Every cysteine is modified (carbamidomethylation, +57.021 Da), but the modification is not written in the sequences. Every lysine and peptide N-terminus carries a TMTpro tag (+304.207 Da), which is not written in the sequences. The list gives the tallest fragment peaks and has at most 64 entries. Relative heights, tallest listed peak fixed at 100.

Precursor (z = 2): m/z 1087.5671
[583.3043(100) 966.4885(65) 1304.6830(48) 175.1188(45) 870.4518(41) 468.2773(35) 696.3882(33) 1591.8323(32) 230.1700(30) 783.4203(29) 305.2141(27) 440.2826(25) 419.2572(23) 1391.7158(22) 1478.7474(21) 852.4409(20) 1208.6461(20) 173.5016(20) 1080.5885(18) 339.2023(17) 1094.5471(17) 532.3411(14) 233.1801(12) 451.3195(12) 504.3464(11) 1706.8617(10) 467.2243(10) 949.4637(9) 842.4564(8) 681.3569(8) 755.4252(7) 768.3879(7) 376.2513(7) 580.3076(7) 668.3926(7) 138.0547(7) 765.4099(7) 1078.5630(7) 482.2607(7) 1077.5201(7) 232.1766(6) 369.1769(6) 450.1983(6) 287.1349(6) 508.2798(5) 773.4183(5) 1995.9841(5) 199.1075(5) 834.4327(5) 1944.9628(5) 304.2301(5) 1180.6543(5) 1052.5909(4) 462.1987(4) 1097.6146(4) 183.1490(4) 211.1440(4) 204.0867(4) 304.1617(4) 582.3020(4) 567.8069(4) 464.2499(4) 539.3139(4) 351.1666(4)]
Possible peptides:
  YDLSSPIQPTSTLYER	99%
Modifications: only the fixed ones
Chemical formula: C91[13C]7H153N21[15N]2O32
Theoretical neutral mass: 2173.1228 Da
Precursor error: -1.4 ppm
Matched intensity: 77%
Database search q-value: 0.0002
Source protein: Transmembrane protein 214 (Tmem214, A1L1L2)
Protein positions: 45-60
Order taken from the database: P6-I7, P9-T10
Marked peaks: y1 (175.12); internal PI-CO (183.15); internal PT (199.11); internal PI (211.14); y2-NH3 (287.13); y2 (304.16); cleaved tag (305.21); internal PIQ (339.20); a1 (440.28); y3-NH3 (450.20); y3 (467.22); b1 (468.28); y4 (580.31); b2 (583.30); a3 (668.39); y5 (681.36); b3 (696.39); a4 (755.43); b4-H2O (765.41); y6 (768.39); b4 (783.42); a5 (842.46); b5-H2O (852.44); b5 (870.45); y8-NH3 (949.46); y8 (966.49); a7 (1052.59); y9-NH3 (1077.52); precursor-H2O++ (1078.56); b7 (1080.59); y9 (1094.55); a8 (1180.65); b8 (1208.65); y11 (1304.68); y12 (1391.72); y13 (1478.75); y14 (1591.83); y15 (1706.86)

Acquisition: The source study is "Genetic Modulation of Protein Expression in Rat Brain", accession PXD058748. The sample derives from Rattus norvegicus. Sample details: material: whole brain. Protease used: trypsin. These are HCD spectra acquired on Orbitrap Fusion.